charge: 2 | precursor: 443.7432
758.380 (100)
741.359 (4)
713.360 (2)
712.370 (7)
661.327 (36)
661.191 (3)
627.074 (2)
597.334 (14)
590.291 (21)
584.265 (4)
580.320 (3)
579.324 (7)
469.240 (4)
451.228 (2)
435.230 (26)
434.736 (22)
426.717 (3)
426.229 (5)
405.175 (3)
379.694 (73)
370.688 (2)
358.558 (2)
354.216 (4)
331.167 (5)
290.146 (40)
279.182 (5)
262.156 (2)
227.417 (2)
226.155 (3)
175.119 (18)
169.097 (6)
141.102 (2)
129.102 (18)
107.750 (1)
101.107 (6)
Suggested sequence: KPAGKDDR
Conf.: 99%
Calculated mass: 885.4668 Da
Error: +5.7 ppm
Backbone bonds with an ion: 7 of 7
Protein match: RNA 2'-O-methyl modification protein (NOP5/NOP56) (MMP0596, Q6LZM8)
Residues: 417-424
Taxon: Methanococcus maripaludis
Neutral mass: 885.472 Da
Annotation:
  758.380 y7+
  379.694 y7++
  290.146 y2+
  661.327 y6+
  435.230 prec-NH3++
  434.736 prec-H2O++
  590.291 y5+
  175.119 y1+
  597.334 b6+
  712.370 b7+
  579.324 b6-H2O+
  101.107 a1+
  169.097 b4-NH3++
  331.167 y6++
  279.182 b3-H2O+
  469.240 int(PAGKD)
  741.359 y7-NH3+
  354.216 b4+
  584.265 int(PAGKDD)
  226.155 b2+
  405.175 y3+
  370.688 y7-H2O++

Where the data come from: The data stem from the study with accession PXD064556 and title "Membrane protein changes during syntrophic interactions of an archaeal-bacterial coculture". The study covers Nitratidesulfovibrio vulgaris str. Hildenborough and Methanococcus maripaludis S2. The sample: treatment: monoculture; material: whole cells; medium: CCMA medium, anaerobic, 37 °C; time: stationary phase. The digesting enzyme was trypsin. Mass spectrometer: Orbitrap Exploris 480. Fragmentation method: HCD.